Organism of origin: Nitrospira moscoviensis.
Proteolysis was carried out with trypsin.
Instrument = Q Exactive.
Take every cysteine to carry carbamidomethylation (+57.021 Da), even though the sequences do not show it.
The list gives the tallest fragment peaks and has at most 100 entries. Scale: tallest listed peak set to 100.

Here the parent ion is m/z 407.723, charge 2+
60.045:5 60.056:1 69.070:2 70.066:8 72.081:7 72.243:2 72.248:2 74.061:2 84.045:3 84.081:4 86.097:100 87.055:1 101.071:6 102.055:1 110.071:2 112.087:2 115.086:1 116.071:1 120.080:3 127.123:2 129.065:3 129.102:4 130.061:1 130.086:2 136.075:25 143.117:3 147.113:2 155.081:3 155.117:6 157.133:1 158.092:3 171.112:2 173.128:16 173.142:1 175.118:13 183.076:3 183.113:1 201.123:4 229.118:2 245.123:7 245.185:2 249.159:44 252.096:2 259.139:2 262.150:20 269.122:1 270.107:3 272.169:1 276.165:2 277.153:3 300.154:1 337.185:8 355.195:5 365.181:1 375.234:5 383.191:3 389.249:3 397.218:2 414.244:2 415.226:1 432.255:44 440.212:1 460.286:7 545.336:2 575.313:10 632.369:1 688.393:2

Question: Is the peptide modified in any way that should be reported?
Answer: Affirmative: cyclisation to pyroglutamate on the N-terminus.

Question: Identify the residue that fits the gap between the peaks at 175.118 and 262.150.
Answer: Gap 87.032: serine (S), residue mass 87.032.

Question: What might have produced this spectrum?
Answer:
#1 [Gln->pyro-Glu]-QASIGISR (0.99)

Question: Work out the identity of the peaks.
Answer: {"imm. S": 60.045, "a1": 84.045, "imm. L/I": 86.097, "imm. Q": 101.071, "imm. R-NH3": 112.087, "int IG-CO": 143.117, "a2": 155.081, "y1-NH3": 158.092, "int IG": 171.112, "int SI-CO": 173.128, "y1": 175.118, "b2": 183.076, "int SI-H2O": 183.113, "int SI": 201.123, "y2-NH3": 245.123, "b3-H2O": 252.096, "y2": 262.150, "b3": 270.107, "a4": 355.195, "b4-H2O": 365.181, "y3": 375.234, "b4": 383.191, "y4-H2O": 414.244, "y4-NH3": 415.226, "y4": 432.255, "b5": 440.212, "y5": 545.336, "y6": 632.369}

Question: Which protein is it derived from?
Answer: Uncharacterized protein (NITMOv2_1737, A0A0K2GC16), residues 12 to 19.

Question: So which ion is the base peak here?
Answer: Identity of m/z 86.097: imm. L/I - the immonium ion of leucine or isoleucine.

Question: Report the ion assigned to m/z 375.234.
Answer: m/z 375.234 represents y3, namely the last 3 residues (ISR), charge 1+.